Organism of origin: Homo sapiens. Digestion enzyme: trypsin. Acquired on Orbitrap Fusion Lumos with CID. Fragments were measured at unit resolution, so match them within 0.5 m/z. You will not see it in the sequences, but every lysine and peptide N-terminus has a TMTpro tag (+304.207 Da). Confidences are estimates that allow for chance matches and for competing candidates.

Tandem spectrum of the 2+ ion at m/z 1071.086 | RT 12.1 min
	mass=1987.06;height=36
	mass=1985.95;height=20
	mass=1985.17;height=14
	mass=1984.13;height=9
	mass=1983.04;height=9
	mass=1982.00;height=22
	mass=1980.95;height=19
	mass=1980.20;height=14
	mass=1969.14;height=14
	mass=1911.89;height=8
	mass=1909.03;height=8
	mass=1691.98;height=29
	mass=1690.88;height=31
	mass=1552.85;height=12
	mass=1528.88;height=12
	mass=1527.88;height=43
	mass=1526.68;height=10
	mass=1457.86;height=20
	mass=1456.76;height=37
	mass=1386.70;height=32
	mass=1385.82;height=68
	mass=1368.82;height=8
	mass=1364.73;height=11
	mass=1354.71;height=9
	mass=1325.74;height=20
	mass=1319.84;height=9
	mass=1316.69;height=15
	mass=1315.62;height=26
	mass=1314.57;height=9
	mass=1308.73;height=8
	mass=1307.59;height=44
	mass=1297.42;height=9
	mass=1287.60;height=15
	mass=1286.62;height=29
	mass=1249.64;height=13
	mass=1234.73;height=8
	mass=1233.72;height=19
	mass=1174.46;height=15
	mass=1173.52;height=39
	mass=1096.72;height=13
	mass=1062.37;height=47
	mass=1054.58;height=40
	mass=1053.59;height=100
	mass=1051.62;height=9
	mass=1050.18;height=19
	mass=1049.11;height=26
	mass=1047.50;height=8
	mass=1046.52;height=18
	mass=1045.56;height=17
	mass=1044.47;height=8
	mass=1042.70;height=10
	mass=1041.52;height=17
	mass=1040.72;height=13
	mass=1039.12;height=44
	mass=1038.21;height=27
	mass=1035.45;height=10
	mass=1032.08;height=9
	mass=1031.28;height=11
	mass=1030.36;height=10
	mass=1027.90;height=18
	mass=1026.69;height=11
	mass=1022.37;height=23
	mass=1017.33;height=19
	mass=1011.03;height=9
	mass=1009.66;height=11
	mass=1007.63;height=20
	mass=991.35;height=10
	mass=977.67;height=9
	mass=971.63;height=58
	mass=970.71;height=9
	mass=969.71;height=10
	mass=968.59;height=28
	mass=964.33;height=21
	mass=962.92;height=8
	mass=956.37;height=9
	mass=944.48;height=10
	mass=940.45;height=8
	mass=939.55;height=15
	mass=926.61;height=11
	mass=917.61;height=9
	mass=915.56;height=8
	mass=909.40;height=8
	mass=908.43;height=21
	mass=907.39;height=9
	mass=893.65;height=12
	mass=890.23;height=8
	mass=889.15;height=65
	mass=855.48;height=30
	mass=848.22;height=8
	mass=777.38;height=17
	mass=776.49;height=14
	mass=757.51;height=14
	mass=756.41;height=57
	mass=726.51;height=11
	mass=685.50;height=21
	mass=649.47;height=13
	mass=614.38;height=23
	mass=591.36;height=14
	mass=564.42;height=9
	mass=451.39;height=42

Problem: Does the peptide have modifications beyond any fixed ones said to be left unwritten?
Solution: Negative.

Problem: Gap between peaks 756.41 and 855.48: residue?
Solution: Between the peaks lies a gap of 99.07, matching valine (V), for which the residue mass is 99.07.

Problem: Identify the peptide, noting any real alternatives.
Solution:
1. TNEQMHQLVAAYK: 0.99

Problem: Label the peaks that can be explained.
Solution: y1 = 451.39; y2 = 614.38; b3 = 649.47; y3 = 685.50; y4 = 756.41; y4 M+1 = 757.51; b4 = 777.38; y5 = 855.48; b5 = 908.43; b5 M+1 = 909.40; y6 = 968.59; y6 M+1 = 969.71; b6 = 1045.56; precursor-H2O++ = 1062.37; y7 = 1096.72; b7 = 1173.52; b7 M+1 = 1174.46; y8 = 1233.72; y8 M+1 = 1234.73; b8 = 1286.62; b8 M+1 = 1287.60; y9 = 1364.73; b9 = 1385.82; b9 M+1 = 1386.70; b10 = 1456.76; b10 M+1 = 1457.86; b11 = 1527.88; b11 M+1 = 1528.88; b12 = 1690.88; b12 M+1 = 1691.98

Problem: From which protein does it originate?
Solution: Annexin A6 (ANXA6, P08133), residues 123 to 135.

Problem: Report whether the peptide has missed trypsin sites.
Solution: No missed cleavages.

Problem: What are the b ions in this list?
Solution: b3, b4, b5, b6, b7, b8, b9, b10, b11 and b12.

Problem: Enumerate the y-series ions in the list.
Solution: y1, y2, y3, y4, y5, y6, y7, y8 and y9.